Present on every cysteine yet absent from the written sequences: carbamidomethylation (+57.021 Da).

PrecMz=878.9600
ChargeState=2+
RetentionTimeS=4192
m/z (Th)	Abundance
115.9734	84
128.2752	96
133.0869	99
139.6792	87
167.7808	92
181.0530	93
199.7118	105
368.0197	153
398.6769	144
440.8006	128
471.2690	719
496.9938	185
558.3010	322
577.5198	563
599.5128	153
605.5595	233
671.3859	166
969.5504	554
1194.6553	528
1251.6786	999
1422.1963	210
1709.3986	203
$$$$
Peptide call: SSM[+15.9949]ALGPGAGQLLSPGAAR [probable]
Elemental formula: C73H125N23O25S | Calculated mass: 1755.8938 Da | Organism: Homo sapiens | Observed mass: 1755.905 Da | Order taken from the database: S1-L5, P7-A9, G10-L12, P15-R19
Interpreted peaks:
y5	471.2690
y6	558.3010
y7	671.3859
y10	969.5504
y13	1194.6553
y14	1251.6786

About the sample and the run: The sample derives from Homo sapiens. The digesting enzyme was trypsin. Precursor fragmentation: HCD.